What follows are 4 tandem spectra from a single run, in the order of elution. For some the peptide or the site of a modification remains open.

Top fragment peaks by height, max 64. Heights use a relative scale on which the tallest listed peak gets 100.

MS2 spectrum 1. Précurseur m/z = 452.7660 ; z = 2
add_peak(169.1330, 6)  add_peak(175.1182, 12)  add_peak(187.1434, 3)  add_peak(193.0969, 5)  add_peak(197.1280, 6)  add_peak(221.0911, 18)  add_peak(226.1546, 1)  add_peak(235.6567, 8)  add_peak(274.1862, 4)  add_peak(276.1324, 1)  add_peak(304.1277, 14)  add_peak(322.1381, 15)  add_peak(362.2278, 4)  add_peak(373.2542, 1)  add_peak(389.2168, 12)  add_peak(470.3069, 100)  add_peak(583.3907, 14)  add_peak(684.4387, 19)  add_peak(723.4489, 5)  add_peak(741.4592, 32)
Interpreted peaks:
  175.1182 y1+ +R
  274.1862 y2+ +V
  373.2542 y3+ +V
  470.3069 y4+ +P
  235.6567 y4++
  583.3907 y5+ +I
  684.4387 y6+ +T
  741.4592 y7+ +G
  221.0911 b2+ +YG
  322.1381 b3+ +T
  723.4489 y7-H2O+
  362.2278 y7-H2O++
  304.1277 b3-H2O+
  193.0969 a2+
  169.1330 internal PV-CO
  197.1280 internal PV
Shortlist:
  YGTIPVVR - 0.99

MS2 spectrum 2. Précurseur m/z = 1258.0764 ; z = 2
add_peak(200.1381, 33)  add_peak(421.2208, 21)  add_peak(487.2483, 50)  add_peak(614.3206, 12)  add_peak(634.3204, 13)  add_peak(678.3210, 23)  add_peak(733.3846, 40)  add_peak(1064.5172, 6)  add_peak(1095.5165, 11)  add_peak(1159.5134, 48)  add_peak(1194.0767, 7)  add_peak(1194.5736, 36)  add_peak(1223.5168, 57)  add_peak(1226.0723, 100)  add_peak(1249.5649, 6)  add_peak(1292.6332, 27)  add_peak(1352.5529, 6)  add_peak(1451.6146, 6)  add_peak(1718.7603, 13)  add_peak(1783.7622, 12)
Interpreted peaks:
  421.2208 y3+ +VM[Oxidation]R
  678.3210 y6+ +AAD
  1223.5168 y10+
  1352.5529 y11+ +E
  1451.6146 y12+ +V
  487.2483 b5+
  634.3204 b6+ +F
  733.3846 b7+ +V
  1064.5172 b10+ +TTE
  1292.6332 b12+ +VE
  614.3206 y6-CH4SO+
  1159.5134 y10-CH4SO+
  1718.7603 y15-CH4SO+
  1226.0723 p-CH4SO++
  1249.5649 p-NH3++
  200.1381 internal AK
Shortlist:
  TAAKDFVTTEVEPM[Oxidation]WDAADVM[Oxidation]R - 0.85

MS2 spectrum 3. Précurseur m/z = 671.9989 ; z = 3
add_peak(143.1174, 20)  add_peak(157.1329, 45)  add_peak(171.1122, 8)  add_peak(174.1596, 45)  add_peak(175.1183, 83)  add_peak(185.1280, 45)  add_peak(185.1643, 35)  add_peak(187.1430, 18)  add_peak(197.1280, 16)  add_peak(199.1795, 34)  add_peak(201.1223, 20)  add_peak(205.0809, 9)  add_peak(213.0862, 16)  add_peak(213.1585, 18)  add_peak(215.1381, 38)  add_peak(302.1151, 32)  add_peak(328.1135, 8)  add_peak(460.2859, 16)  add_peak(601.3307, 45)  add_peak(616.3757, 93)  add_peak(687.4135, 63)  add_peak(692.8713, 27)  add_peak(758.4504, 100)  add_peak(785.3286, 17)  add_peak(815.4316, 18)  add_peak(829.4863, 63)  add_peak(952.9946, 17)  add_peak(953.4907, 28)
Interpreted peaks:
  175.1183 y1+ +R
  460.2859 y4+ +LTA
  616.3757 y6+ +GV
  687.4135 y7+ +A
  758.4504 y8+ +A
  829.4863 y9+ +A
  785.3286 b7+
  213.0862 b2-H2O+
  328.1135 b3-NH3+
  143.1174 internal VA-CO
  171.1122 internal VA
  185.1643 internal VL-CO
  187.1430 internal LT-CO
  197.1280 internal LT-H2O
  213.1585 internal VL
  215.1381 internal LT
  302.1151 internal PGM[Oxidation]
Shortlist:
  ETNPDDLPGM[Oxidation]VAAAGVLTAR - 0.85

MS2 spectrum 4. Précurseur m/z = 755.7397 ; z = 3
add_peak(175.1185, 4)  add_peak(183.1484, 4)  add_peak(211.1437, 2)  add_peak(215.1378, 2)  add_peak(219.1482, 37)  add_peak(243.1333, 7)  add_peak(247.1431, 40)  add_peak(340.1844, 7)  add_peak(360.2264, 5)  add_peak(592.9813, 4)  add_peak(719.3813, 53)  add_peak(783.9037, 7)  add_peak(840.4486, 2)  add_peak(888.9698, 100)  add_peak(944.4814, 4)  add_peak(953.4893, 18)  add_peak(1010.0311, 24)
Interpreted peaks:
  175.1185 y1+ +R
  719.3813 y13++
  783.9037 y14++ +E
  840.4486 y15++ +L
  888.9698 y16++ +P
  953.4893 y17++ +E
  1010.0311 y18++ +I
  247.1431 b2+ +FV
  360.2264 b3+ +I
  944.4814 y17-H2O++
  219.1482 a2+
  183.1484 internal PL-CO
  211.1437 internal PL
  215.1378 internal TL
  243.1333 internal IE
  340.1844 internal IEP
Shortlist:
  FVIEPLEPGFGYTLGNSLRR - 0.55
  FVLEPLEPGFGYTLGNSLRR - 0.30
The sequence fits with Ile and with Leu.

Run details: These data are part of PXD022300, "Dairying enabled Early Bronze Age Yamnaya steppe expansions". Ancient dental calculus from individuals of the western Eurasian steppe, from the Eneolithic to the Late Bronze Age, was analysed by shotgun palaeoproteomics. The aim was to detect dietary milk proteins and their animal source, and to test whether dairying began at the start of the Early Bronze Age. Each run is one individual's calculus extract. Conditions of this sample: organism: Homo sapiens; material: dental calculus (ancient). Proteins were subjected to digestion with trypsin. Instrument | Q Exactive HF.